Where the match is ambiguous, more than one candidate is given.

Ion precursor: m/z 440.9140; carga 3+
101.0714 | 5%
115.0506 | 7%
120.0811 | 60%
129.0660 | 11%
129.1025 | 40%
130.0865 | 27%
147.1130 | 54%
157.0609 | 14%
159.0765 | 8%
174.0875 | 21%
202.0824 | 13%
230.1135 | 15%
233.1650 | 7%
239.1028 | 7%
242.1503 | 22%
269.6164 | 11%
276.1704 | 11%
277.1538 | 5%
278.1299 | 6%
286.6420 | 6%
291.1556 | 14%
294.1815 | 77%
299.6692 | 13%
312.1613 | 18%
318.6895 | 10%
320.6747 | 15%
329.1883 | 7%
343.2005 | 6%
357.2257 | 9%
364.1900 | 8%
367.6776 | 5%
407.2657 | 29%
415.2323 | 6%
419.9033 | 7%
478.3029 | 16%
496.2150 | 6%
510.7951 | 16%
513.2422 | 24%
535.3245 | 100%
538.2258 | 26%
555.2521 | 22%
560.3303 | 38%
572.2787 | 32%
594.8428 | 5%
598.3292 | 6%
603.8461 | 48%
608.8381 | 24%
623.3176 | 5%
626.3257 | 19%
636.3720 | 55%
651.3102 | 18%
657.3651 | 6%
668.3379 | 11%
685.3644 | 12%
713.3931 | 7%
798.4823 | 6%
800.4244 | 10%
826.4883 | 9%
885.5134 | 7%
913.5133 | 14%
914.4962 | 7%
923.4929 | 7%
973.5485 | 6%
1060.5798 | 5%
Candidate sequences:
  NSVRDITGALFK: 99%
Chemical formula: C58H97N17O18; Calculated mass: 1319.7197 Da; Species: Homo sapiens
Fragment matches:
101.0714 | 5% = internal GA-CO
115.0506 | 7% = unassigned
120.0811 | 60% = F immonium
129.0660 | 11% = internal GA
129.1025 | 40% = y1-H2O
130.0865 | 27% = y1-NH3
147.1130 | 54% = y1
157.0609 | 14% = unassigned
159.0765 | 8% = internal TG
174.0875 | 21% = a2
202.0824 | 13% = b2
230.1135 | 15% = internal TGA
233.1650 | 7% = unassigned
239.1028 | 7% = unassigned
242.1503 | 22% = internal GAL
269.6164 | 11% = unassigned
276.1704 | 11% = y2-H2O
277.1538 | 5% = y2-NH3
278.1299 | 6% = b5-NH3 2+
286.6420 | 6% = b5 2+
291.1556 | 14% = unassigned
294.1815 | 77% = y2
299.6692 | 13% = unassigned
312.1613 | 18% = unassigned
318.6895 | 10% = y6 2+
320.6747 | 15% = unassigned
329.1883 | 7% = unassigned
343.2005 | 6% = internal ITGA
357.2257 | 9% = unassigned
364.1900 | 8% = unassigned
367.6776 | 5% = unassigned
407.2657 | 29% = y3
415.2323 | 6% = unassigned
419.9033 | 7% = unassigned
478.3029 | 16% = y4
496.2150 | 6% = unassigned
510.7951 | 16% = y9 2+
513.2422 | 24% = unassigned
535.3245 | 100% = y5
538.2258 | 26% = unassigned
555.2521 | 22% = b5-NH3
560.3303 | 38% = y10 2+
572.2787 | 32% = b5
594.8428 | 5% = y11-H2O 2+
598.3292 | 6% = unassigned
603.8461 | 48% = y11 2+
608.8381 | 24% = unassigned
623.3176 | 5% = unassigned
626.3257 | 19% = unassigned
636.3720 | 55% = y6
651.3102 | 18% = unassigned
657.3651 | 6% = a6
668.3379 | 11% = b6-NH3
685.3644 | 12% = b6
713.3931 | 7% = unassigned
798.4823 | 6% = unassigned
800.4244 | 10% = unassigned
826.4883 | 9% = unassigned
885.5134 | 7% = unassigned
913.5133 | 14% = unassigned
914.4962 | 7% = unassigned
923.4929 | 7% = unassigned
973.5485 | 6% = unassigned
1060.5798 | 5% = unassigned

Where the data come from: The sample was prepared from Homo sapiens. Sample conditions: method: Q Exactive, LC-MS/MS. The protease here was trypsin. Fragmentation | HCD.